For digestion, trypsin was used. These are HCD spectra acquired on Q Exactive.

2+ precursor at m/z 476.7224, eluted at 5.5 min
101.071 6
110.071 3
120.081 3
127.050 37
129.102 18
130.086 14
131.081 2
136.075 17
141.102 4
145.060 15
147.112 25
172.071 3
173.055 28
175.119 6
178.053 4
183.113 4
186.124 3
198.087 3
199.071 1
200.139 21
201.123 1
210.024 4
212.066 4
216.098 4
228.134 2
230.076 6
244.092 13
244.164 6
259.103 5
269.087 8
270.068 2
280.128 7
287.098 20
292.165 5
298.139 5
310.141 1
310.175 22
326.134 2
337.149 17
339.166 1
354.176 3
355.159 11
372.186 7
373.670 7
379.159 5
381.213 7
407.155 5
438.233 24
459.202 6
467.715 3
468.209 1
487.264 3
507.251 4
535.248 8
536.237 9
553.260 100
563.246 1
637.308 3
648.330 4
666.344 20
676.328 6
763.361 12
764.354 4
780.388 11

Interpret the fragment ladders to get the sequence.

Precursor at m/z 476.7224 and 2+, hence neutral mass 951.430 Da.

Reading the y ions from the C-terminus, with water plus a proton (19.018) as the start:
y1 147.112: +128.094 = K
y2 310.175: +163.063 = Y
y3 381.213: +71.038 = A
y4 438.233: +57.020 = G
y5 553.260: +115.027 = a gap consistent with D
y6 666.344: +113.084 = L/I
y7 780.388: +114.044 = N
Remaining mass between the last y ion and MH+: 172.05 = a gap that could be D + G

From the N-terminus, the b series, with one proton (1.007) as its origin:
b2 173.055: +172.048 = a gap that could be D + G
b3 287.098: +114.043 = N

Result: {172.048}NL{115.027}GAYK, incomplete where a mass is shown. I and L are not distinguished.

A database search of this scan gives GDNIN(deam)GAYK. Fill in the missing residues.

GD accounts for the 172.048 gap (calc. 172.048).
N(deam) accounts for the 115.027 gap (calc. 115.027).
Whole peptide: calculated 951.430 Da, measured 951.430.

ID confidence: very strong
Assignments: y_1+ 147.112, y_2+ 310.175, y_3+ 381.213, y_4+ 438.233, y_5+ 553.260, y_6+ 666.344, y_7+ 780.388, b_2+ 173.055, b_3+ 287.098, y_1-H2O+ 129.102, y_1-NH3+ 130.086, y_2-H2O+ 292.165, y_5-NH3+ 536.237, y_7-NH3+ 763.361, b_3-H2O+ 269.087, b_3-NH3+ 270.068, a_2+ 145.060, a_3+ 259.103, prec-H2O++ 467.715, prec-NH3++ 468.209, int. NI-CO 200.139, int. NI 228.134, int. DN 230.076, int. N(deam)GA 244.092, int. N(deam)GAY 407.155, Imm-Y 136.075